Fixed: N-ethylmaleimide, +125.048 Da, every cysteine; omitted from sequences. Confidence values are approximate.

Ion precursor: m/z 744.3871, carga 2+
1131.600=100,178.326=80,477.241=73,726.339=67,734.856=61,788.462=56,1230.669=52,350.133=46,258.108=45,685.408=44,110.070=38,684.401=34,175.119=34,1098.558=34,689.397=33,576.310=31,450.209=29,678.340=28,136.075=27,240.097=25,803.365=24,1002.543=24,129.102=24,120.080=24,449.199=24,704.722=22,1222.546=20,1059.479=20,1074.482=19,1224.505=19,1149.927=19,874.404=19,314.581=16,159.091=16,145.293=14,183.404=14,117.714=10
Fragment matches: y_11 (1131.60), y_5 (477.24), y_8 (788.46), y_12 (1230.67), b_2 (258.11), y_1 (175.12), y_7 (689.40), y_6 (576.31), b_2-H2O (240.10)
Proposed peptide: EQVDDIVLVGGSTR (confidence 99%)
Modified residues: none | Chemical formula: C62H106N18O24 | Theoretical neutral mass: 1486.7627 Da | Mass error: -2.1 ppm | Explained intensity: 35% | Bonds covered: 7 of 13 | Order not fixed by the main ion series: E1-Q2, D4-I6, G10-T13

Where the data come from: Species listed for the study: Yarrowia lipolytica and Rhodotorula toruloides. Conditions of this sample: strain: IFO0880; material: cells; method: label-free data-dependent acquisition, Orbitrap Fusion Lumos. The proteins underwent trypsin digestion. The peptide ions were fragmented by HCD.